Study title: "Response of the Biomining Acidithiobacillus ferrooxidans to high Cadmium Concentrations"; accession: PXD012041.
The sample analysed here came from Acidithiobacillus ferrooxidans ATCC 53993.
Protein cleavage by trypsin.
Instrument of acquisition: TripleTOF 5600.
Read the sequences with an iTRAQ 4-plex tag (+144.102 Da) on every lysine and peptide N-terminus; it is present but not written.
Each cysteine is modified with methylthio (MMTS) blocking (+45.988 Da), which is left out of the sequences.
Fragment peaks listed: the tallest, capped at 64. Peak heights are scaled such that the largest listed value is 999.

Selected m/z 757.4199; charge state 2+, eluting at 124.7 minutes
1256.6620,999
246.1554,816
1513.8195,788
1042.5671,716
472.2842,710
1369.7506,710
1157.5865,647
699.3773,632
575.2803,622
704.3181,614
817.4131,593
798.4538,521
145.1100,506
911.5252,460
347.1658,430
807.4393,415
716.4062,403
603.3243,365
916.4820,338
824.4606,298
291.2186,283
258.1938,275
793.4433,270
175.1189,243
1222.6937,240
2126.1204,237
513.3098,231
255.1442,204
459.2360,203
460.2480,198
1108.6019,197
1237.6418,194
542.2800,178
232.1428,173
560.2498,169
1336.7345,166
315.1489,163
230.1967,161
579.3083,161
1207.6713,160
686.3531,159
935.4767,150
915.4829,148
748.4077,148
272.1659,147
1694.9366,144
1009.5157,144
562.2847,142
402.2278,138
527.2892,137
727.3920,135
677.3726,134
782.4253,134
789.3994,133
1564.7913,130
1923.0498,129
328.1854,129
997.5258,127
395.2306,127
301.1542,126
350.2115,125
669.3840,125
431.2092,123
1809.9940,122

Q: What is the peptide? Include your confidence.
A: IVDMLVGEQLPR 99%

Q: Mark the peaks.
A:
- 175.1189: y1+
- 513.3098: y4+
- 699.3773: y6+
- 798.4538: y7+
- 911.5252: y8+
- 1042.5671: y9+
- 1157.5865: y10+
- 579.3083: y10++
- 1256.6620: y11+
- 258.1938: b1+
- 472.2842: b3+
- 603.3243: b4+
- 716.4062: b5+
- 255.1442: y2-NH3+
- 230.1967: a1+
- 145.1100: tag ion
Likely also present: SDLDELVVTDTIPLRPDAR (3+), giving y2+ 246.1554, b2+ 347.1658, b3+ 460.2480, b4+ 575.2803, b5+ 704.3181, y15+ 1694.9366, y17+ 1923.0498